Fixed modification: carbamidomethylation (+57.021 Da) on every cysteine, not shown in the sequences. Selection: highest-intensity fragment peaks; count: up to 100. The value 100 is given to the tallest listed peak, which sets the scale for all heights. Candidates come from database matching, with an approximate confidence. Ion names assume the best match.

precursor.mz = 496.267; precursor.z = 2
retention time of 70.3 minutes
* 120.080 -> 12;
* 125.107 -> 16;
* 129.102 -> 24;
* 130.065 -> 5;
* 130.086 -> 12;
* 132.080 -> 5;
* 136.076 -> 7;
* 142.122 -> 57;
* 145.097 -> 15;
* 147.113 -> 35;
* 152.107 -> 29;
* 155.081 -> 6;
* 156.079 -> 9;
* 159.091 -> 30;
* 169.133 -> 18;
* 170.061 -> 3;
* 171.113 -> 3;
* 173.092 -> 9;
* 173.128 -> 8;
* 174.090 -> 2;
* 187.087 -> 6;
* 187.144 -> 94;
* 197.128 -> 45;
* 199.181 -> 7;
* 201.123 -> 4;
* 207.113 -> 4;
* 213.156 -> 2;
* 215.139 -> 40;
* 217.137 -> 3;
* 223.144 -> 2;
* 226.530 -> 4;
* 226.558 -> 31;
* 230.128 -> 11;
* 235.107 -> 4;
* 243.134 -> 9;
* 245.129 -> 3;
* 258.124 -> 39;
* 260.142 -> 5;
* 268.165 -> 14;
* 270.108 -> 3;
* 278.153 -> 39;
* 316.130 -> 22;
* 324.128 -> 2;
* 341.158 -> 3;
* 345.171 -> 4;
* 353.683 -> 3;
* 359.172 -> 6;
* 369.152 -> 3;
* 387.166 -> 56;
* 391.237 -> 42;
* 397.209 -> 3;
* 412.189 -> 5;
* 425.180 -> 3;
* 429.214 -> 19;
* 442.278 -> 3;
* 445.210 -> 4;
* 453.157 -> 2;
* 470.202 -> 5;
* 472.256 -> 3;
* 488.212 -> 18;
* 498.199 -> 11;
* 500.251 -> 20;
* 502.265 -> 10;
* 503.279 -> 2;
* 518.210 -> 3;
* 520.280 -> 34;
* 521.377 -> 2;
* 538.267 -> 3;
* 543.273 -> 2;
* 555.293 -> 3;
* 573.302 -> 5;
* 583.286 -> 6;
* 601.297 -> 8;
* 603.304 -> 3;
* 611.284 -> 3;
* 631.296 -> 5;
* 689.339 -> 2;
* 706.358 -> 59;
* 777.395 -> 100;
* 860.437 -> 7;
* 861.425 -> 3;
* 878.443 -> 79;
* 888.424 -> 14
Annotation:
ion	m/z
y1-H2O+	129.102
y1-NH3+	130.086
int TA-CO	145.097
y1+	147.113
int TA-H2O	155.081
imm. W	159.091
int TA	173.092
a2+	187.144
b2-H2O+	197.128
b2+	215.139
int AW-CO	230.128
int EL	243.134
int AW	258.124
y2-H2O+	260.142
b3-H2O+	268.165
y2+	278.153
int WE	316.130
int TAW-H2O	341.158
y5-NH3++	345.171
y5++	353.683
int TAW	359.172
int AWE-H2O	369.152
int AWE	387.166
y3+	391.237
int WEL	429.214
b4+	472.256
int TAWE	488.212
int AWEL	500.251
y4-H2O+	502.265
y4+	520.280
a5+	573.302
b5-H2O+	583.286
b5+	601.297
y5-NH3+	689.339
y5+	706.358
y6+	777.395
y7-H2O+	860.437
y7+	878.443
Putative peptide: LTAWELMK
ID confidence: 99%
Alternative assignments: none close
Modified residues: none
Chemical formula: C46H74N10O12S
Monoisotopic mass: 990.5208 Da
Explained intensity: 74%
Cleavages seen: 7 of 7
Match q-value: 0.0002
Source protein: Methylthioribose-1-phosphate isomerase (mtnA, H9U9M0)
Residues: 209-216

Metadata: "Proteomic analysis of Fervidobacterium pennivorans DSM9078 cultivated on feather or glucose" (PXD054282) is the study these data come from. Material from Fervidobacterium pennivorans DSM 9078 was analysed. The study asks which enzymes the thermophilic anaerobe Fervidobacterium pennivorans DSM 9078 uses to degrade chicken feather keratin. Cells were grown with feather or glucose as the sole carbon source, and both the cellular proteome and the exoproteome were analysed by label-free shotgun proteomics. The sample: strain: DSM 9078; genome: CP003260. Enzyme used for proteolysis: trypsin. Instrument used: Orbitrap Exploris 480.